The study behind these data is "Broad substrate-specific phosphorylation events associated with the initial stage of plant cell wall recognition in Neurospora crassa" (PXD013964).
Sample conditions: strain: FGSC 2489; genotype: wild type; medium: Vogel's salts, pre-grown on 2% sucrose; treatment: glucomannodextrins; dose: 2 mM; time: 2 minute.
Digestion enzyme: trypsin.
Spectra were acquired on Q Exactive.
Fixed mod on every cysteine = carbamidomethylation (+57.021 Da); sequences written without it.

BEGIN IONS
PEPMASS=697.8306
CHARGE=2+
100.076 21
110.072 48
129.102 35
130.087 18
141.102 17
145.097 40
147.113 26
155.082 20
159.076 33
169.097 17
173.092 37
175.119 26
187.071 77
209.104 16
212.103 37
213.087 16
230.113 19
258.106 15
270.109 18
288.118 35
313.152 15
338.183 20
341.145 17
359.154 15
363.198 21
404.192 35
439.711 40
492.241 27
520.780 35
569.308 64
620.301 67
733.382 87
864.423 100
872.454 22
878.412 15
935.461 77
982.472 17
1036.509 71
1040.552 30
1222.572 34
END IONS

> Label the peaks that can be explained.
175.119 [y1], 363.198 [y3], 492.241 [y4], 620.301 [y5], 733.382 [y6], 864.423 [y7], 935.461 [y8], 1036.509 [y9], 1222.572 [y11], 173.092 [b2], 230.113 [b3], 359.154 [b4], 155.082 [b2-H2O], 212.103 [b3-H2O], 341.145 [b4-H2O], 145.097 [a2], 159.076 [int TG], 187.071 [int GE], 258.106 [int QE], 270.109 [int TGE-H2O], 288.118 [int TGE]

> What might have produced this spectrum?
ATGETAMIQETSR
Probability correct: 0.99

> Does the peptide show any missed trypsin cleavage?
No.

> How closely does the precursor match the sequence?
Calculated m/z 697.8326 implies an error of -2.9 ppm.

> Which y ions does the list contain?
y1, y3, y4, y5, y6, y7, y8, y9 and y11.